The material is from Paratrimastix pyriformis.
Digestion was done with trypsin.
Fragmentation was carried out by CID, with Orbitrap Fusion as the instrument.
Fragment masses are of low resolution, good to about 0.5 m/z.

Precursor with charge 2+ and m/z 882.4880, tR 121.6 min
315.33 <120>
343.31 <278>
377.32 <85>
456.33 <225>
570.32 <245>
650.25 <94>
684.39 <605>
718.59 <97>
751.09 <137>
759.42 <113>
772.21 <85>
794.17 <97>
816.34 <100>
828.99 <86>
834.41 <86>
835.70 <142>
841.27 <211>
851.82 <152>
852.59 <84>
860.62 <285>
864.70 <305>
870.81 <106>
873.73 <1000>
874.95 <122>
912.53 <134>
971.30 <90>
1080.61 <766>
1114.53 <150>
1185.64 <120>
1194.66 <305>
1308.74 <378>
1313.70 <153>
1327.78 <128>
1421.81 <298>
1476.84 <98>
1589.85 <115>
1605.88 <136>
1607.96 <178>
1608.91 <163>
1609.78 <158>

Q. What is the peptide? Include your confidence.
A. (+229.16)-LLNNPMTTAGAYLR [0.99]

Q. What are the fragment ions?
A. a1 315.33, b1 343.31, b2 456.33, b3 570.32, y6 650.25, b4 684.39, y8-H2O 834.41, p-H2O 2+ 873.73, b6 912.53, y10 1080.61, b8 1114.53, b9 1185.64, y11 1194.66, y12 1308.74, b11 1313.70, y13 1421.81, b12 1476.84, b13 1589.85